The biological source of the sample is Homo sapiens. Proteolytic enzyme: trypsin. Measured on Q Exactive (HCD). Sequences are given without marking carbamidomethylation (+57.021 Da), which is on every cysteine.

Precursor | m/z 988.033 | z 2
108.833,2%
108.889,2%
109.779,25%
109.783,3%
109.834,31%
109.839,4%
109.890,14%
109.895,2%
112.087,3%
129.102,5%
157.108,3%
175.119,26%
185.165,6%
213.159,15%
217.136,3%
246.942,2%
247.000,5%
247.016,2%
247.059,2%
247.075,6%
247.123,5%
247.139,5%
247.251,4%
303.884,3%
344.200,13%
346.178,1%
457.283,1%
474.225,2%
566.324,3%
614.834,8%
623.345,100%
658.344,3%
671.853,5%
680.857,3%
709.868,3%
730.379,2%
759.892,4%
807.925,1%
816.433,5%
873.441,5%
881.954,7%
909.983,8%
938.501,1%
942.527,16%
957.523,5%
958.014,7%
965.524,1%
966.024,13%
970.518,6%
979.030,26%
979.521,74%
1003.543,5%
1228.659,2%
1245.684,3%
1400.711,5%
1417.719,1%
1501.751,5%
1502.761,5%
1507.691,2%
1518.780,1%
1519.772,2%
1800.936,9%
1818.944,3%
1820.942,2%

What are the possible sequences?
VIMITGDNKGTAVAICRR
Confidence: high, 99%

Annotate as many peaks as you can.
imm R-NH3 112.087; y1-H2O 157.108; y1 175.119; a2 185.165; b2 213.159; b3 344.200; internal MIT 346.178; b4 457.283; y3-NH3 474.225; y10^2 566.324; y11-NH3^2 614.834; y11^2 623.345; y5-NH3 658.344; y12-H2O^2 671.853; y12^2 680.857; b7 730.379; y14^2 759.892; y15-NH3^2 807.925; y15^2 816.433; y16-NH3^2 873.441; y16^2 881.954; y17^2 938.501; prec-H2O^2 979.030; prec-NH3^2 979.521; y9 1003.543; y11-NH3 1228.659; y11 1245.684; y13-NH3 1400.711; y13 1417.719; y14-NH3 1501.751; y14-NH3 iso1 1502.761; y14 1518.780; y14 iso1 1519.772; b17 1800.936

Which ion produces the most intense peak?
It is y11^2 at m/z 623.345: the last 11 residues (NKGTAVAICRR), charge 2+.

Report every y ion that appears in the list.
y1, y9, y10, y11, y12, y13, y14, y15, y16 and y17.

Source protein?
Sarcoplasmic/endoplasmic reticulum calcium ATPase 2 (ATP2A2, P16615), residues 620 to 637.

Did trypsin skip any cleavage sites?
Cleavage did not occur after K9 and R17; the total is 2.